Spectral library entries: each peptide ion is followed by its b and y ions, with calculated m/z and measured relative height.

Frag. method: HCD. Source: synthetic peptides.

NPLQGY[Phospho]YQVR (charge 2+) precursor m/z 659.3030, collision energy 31
1106.503;23 y8
993.419;15 y7
865.360;100 y6
808.339;10 y5
602.282;34 y9 2+
565.309;12 y4
553.755;5 y8 2+
497.213;5 y7 2+
453.246;8 b4
402.246;6 y3
325.187;32 b3
274.187;7 y2
212.103;19 b2
175.119;15 y1

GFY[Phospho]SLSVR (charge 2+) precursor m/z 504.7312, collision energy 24
804.365;100 y6
735.275;2 b6
648.243;2 b5
561.336;40 y5
535.159;8 b4
476.220;36 y7 2+
474.303;14 y4
448.127;25 b3
361.219;30 y3
274.187;6 y2
205.097;25 b2
175.119;9 y1

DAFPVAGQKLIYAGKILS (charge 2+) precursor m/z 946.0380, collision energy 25
1431.763;3 b14
1374.742;6 b13
1361.815;5 y13
1303.704;6 b12
1290.778;6 y12
1233.757;2 y11
1140.641;15 b11
1027.557;5 b10
977.603;4 y9
914.473;6 b9
893.517;57 b17 2+
888.525;9 y17 2+
864.519;3 y8
853.006;13 y16 2+
836.975;100 b16 2+
786.378;6 b8
780.433;13 b15 2+
779.472;63 y15 2+
751.435;10 y7
716.385;2 b14 2+
687.874;2 b13 2+
658.320;2 b7
601.298;12 b6
588.372;7 y6
530.261;6 b5
517.334;9 y5
460.313;3 y4
431.193;8 b4
334.140;13 b3
332.218;2 y3
187.071;4 b2

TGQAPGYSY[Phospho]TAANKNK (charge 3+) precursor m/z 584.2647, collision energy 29
1296.562;2 y11
1076.477;5 y9
989.445;2 y8
825.370;3 y15 2+
746.416;3 y7
732.830;26 y13 2+
697.311;100 y12 2+
675.310;1 b7
648.785;9 y11 2+
645.368;3 y6
620.274;4 y10 2+
574.331;4 y5
538.742;3 y9 2+
503.294;3 y4
389.251;2 y3
358.172;12 b4
287.135;24 b3
261.156;5 y2
159.076;8 b2
147.113;1 y1
131.081;4 y2 2+

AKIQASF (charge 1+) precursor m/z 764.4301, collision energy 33
693.393;19 y6
599.351;43 b6
565.298;24 y5
512.319;64 b5
452.214;65 y4
441.282;60 b4
324.155;12 y3
313.223;59 b3
253.118;48 y2
200.139;100 b2
166.086;35 y1

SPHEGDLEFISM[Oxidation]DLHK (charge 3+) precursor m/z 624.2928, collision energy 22
1012.437;5 b9
865.369;5 b8
859.434;4 y7
843.893;4 y14 2+
775.364;2 y13 2+
746.350;11 y6
710.842;2 y12 2+
624.818;7 y10 2+
563.264;100 b10 2+
506.722;4 b9 2+
503.755;5 y8 2+
433.188;2 b8 2+
430.221;4 y7 2+
373.679;2 y6 2+
147.113;2 y1

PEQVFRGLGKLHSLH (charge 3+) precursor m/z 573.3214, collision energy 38
1112.621;1 b10
810.952;4 y14 2+
746.431;3 y13 2+
682.401;2 y12 2+
632.867;1 y11 2+
606.336;2 y5
493.252;5 y4
356.193;10 y3
355.161;6 b3
269.161;10 y2
227.103;13 b2
156.077;100 y1

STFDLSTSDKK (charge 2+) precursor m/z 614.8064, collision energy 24
1040.526;62 y9
954.405;15 b9
893.457;54 y8
778.430;38 y7
665.346;62 y6
578.314;15 y5
571.290;15 y10 2+
564.266;15 b5
520.767;100 y9 2+
451.182;31 b4
275.208;38 y2
189.087;38 b2